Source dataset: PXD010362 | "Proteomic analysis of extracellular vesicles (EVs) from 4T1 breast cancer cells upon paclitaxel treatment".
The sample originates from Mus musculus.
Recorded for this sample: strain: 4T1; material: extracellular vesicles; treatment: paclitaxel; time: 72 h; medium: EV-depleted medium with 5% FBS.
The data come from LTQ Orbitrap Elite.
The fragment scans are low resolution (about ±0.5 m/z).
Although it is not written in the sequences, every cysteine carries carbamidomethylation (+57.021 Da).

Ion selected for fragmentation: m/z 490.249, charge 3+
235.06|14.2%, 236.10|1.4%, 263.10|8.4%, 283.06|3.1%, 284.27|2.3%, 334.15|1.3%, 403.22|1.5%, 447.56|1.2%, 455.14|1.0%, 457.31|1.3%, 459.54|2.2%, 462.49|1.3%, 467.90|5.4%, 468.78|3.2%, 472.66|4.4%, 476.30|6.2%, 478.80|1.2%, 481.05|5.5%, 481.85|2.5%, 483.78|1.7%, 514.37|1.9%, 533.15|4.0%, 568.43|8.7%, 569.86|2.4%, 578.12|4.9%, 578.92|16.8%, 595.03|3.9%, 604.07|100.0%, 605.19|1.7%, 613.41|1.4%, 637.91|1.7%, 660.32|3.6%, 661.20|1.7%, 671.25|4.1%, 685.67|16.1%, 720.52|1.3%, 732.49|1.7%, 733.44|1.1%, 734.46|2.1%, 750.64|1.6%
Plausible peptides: unknown
Precursor neutral mass: 1467.725 Da